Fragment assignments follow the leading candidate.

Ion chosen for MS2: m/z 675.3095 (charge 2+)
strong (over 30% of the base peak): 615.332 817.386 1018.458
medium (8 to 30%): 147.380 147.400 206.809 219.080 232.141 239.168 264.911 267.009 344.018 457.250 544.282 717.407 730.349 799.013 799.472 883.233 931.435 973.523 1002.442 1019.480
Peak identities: [(219.080, "b2"), (232.141, "y2"), (457.250, "y4"), (544.282, "y5"), (615.332, "y6"), (730.349, "y7"), (817.386, "y8"), (931.435, "y9"), (1018.458, "y10")]
Peptide call: MSLSNSDASPQGR
Reliability: very strong, 99%
PTMs: none | Formula: C52H88N18O22S | Calculated monoisotopic mass: 1348.6041 Da | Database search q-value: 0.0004 | Protein: Mitochondrial-processing peptidase subunit alpha (LOC113492601, A0A7E5VCE4) | Location: 520-532 | Organism: Trichoplusia ni | Peptide ends: one end was not made by the enzyme | Residues whose order the peaks leave open: M1-S2, P10-Q11, G12-R13

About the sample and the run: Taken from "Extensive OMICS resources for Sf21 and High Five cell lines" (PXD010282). The study covers Spodoptera frugiperda and Trichoplusia ni. Sample details: strain: High Five; material: cells; extract: tryptic peptides, high pH reversed-phase prefractionated; method: MaxQuant Andromeda peak list, HCD FTMS. The proteins had been digested by trypsin. Fragment m/z values are singly charged equivalents where a charge could be assigned, and as recorded otherwise.